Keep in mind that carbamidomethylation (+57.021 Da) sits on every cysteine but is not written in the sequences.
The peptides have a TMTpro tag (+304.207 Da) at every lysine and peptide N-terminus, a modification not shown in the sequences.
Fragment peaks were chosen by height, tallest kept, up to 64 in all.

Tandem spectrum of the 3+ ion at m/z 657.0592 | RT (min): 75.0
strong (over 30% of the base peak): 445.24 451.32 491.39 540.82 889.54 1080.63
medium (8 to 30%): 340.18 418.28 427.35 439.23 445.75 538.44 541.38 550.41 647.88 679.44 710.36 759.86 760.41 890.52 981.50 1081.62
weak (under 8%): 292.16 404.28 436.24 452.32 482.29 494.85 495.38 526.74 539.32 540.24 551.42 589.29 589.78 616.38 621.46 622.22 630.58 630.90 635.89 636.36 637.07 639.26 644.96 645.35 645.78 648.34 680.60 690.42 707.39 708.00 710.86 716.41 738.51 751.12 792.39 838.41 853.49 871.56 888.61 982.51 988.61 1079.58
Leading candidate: VGGATYQVPIEVK - secure
Mods: only the fixed ones; Molecular formula: C78[13C]14H151N17[15N]4O25; Share of listed intensity explained: 76%; Cleavages seen: 8 of 12; Source protein: Small ribosomal subunit protein uS7 (rpsG, A0A291QDM7); Position in protein: 80-92; Protein's organism: Streptomyces formicae; Precursor neutral mass: 1968.156 Da
Peaks accounted for: y3(2+) 340.18, b1 404.28, b6-18(2+) 418.28, b6(2+) 427.35, y5(2+) 445.24, y1 451.32, y1+i 452.32, b7(2+) 491.39, y6(2+) 494.85, b8(2+) 540.82, y2 550.41, y2+i 551.42, y3 679.44, y3+i 680.60, b5 690.42, b11(2+) 710.36, b12(2+) 759.86, b6 853.49, y5-18 871.56, y5 889.54, y5+i 890.52, b7 981.50, b7+i 982.51, y6 988.61, b8 1080.63, b8+i 1081.62

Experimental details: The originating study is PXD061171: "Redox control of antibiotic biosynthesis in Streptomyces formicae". Organism: Streptomyces formicae. The sample: material: whole-cell biomass; medium: SFM agar; time: 5 days growth. The peptides result from digestion with trypsin. Spectra were recorded on Orbitrap Eclipse using CID fragmentation. Fragment masses are of low resolution, good to about 0.5 m/z.